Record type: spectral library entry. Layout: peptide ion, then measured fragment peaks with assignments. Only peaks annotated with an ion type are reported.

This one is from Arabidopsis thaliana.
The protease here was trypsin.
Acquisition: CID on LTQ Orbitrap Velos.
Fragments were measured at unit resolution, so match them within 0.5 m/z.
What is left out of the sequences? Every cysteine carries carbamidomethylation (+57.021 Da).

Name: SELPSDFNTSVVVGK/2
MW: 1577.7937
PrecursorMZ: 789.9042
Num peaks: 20
303.3 22 y3
330.4 23 b3
402.4 31 y4
625.5 999 y12^2+
673.0 34 y13-H2O^2+
682.1 398 y13^2+
689.6 24 y7
803.5 46 y8
804.6 23 y8 M+1
950.5 57 y9
951.5 25 y9 M+1
1065.6 44 y10
1066.4 17 y10 M+1
1152.6 50 y11
1153.6 20 y11 M+1
1249.6 236 y12
1250.7 120 y12 M+1
1276.6 21 b12
1375.6 35 b13
1376.7 33 b13 M+1
ID confidence: 99%